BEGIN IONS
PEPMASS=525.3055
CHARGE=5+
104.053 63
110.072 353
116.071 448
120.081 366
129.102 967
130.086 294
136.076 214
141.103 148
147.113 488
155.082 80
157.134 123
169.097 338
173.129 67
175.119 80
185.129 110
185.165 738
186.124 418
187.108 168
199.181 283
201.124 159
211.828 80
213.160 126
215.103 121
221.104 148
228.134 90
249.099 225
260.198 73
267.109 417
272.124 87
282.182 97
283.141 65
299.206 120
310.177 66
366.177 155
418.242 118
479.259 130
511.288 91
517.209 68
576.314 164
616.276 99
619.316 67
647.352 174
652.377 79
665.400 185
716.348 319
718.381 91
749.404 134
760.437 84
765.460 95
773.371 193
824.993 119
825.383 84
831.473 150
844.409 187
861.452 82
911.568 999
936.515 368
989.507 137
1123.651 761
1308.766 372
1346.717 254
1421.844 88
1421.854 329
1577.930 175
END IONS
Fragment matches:
m/z 147.113: y1
m/z 260.198: y2
m/z 911.568: y8
m/z 1123.651: y10
m/z 1308.766: y12
m/z 1421.844: y13
m/z 1577.930: y15
m/z 824.993: y16^2
m/z 213.160: b2
m/z 479.259: b4
m/z 576.314: b5
m/z 647.352: b6
m/z 760.437: b7
m/z 831.473: b8
m/z 129.102: y1-18
m/z 130.086: y1-17
m/z 185.165: a2
m/z 228.134: int. AGV
m/z 272.124: int. E[+14.0157]AG
m/z 282.182: int. PAI
m/z 299.206: int. IGK
m/z 366.177: int. VEH
m/z 652.377: int. PVRGEI
m/z 110.072: immonium H
Sequences that fit:
1. LVEHPAIAE[+14.0157]AGVIGKPDPVRGEIIK 0.90
Elemental formula: C119H200N32O34; Mass error: +0.2 ppm; Bond coverage: 14 of 24; Species: Bacillus subtilis

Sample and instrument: The specimen is from Bacillus subtilis subsp. subtilis str. 168. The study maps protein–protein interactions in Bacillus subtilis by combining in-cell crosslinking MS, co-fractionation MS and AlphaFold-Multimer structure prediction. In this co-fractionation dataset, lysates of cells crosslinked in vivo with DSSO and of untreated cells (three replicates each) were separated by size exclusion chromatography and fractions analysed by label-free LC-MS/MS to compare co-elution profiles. Protein cleavage by trypsin. Spectra from Q Exactive.